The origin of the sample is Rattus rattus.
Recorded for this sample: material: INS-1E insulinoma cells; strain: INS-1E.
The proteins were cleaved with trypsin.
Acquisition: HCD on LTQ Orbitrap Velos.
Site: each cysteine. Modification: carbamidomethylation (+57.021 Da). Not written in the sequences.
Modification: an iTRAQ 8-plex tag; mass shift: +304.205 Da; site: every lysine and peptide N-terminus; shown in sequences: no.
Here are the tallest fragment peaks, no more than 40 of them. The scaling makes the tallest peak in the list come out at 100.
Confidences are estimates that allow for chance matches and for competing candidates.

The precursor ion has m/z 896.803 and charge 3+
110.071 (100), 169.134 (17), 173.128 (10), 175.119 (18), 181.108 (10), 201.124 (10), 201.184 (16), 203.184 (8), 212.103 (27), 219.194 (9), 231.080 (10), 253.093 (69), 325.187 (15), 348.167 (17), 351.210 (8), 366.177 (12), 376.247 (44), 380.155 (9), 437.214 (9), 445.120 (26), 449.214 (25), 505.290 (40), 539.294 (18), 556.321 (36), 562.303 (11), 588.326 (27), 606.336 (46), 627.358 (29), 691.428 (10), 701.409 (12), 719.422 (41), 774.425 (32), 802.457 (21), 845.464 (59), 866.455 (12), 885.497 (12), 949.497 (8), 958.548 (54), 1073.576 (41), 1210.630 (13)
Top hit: AETLM(+15.99)TVTDPVHDIAFAPNLGR (confidence 99%)
Share of listed intensity explained: 86%; Cleavages seen: 13 of 21; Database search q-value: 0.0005; Measured neutral mass: 2687.387 Da; Residues whose order the peaks leave open: T6-V11, P18-G21
Labelled peaks:
ion	m/z
y1	175.119
y5	556.321
y6	627.358
y7	774.425
y8	845.464
y9	958.548
y10	1073.576
y11	1210.630
b1	376.247
b2	505.290
b3	606.336
b4	719.422
b5	866.455
y5-17	539.294
b3-18	588.326
b4-18	701.409
b5-64	802.457
b6-18	949.497
a4	691.428
int(TV-28)	173.128
int(TV)	201.124
int(PN)	212.103
int(HD)	253.093
int(PNL)	325.187
int(HDI)	366.177
int(HDIA)	437.214
int(DPVH)	449.214
int(PVHDI)	562.303
immonium H	110.071